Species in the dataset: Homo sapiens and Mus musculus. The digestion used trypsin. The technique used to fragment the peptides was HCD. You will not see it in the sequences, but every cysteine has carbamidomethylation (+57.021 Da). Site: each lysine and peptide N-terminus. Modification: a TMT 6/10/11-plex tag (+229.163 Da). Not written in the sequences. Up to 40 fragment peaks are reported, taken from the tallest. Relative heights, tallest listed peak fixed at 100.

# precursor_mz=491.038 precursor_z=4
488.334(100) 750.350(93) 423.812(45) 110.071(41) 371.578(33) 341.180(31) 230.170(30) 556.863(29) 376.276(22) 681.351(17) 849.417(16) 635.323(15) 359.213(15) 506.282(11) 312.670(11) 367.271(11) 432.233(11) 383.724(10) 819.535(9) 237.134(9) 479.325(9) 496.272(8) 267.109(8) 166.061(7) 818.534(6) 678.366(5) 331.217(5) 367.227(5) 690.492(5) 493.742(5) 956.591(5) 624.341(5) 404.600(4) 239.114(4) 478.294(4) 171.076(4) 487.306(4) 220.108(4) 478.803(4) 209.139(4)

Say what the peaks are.
376.276,y1 +K
367.271,y2^2 +K
423.812,y3^2 +L
488.334,y4^2 +E
556.863,y5^2 +H
371.578,y5^3
404.600,y6^3 +V
359.213,b1 +E
506.282,b2 +F
635.323,b3 +E
750.350,b4 +D
849.417,b5 +V
493.742,b6^2 +H
479.325,y4-H2O^2
331.217,a1
209.139,internal VH-CO
237.134,internal VH
239.114,internal HE-CO
267.109,internal HE
110.071,immonium H
230.170,tag ion

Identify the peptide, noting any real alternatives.
EFEDVHELKK
Confidence: near certain, 99%